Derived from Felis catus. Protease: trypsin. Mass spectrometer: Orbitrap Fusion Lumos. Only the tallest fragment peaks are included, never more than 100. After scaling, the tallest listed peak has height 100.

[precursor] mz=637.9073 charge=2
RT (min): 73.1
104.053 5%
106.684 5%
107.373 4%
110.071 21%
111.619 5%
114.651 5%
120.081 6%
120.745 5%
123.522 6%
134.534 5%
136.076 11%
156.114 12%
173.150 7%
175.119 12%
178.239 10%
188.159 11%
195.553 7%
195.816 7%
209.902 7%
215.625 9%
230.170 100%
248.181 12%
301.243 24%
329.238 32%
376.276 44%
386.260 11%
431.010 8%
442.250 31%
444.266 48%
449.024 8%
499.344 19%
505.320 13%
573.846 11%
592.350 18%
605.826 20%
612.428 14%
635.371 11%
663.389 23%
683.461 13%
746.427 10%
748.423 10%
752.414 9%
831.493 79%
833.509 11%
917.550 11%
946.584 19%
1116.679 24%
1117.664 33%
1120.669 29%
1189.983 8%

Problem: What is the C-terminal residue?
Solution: K (lysine).

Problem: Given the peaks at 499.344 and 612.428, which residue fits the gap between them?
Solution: A difference of 113.084 is observed; it matches leucine or isoleucine (L/I), residue mass 113.084.

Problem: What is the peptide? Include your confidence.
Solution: [+229.1629]-VGLLASEK[+229.1629]
How sure: 99%

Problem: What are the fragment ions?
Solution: 230.170: whole tag, 376.276: y1+, 329.238: b1+, 301.243: a1+, 663.389: y4+, 499.344: b3+, 946.584: y7+, 592.350: y3+, 612.428: b4+, 505.320: y2+, 683.461: b5+, 386.260: b2+

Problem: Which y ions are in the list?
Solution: y1, y2, y3, y4 and y7.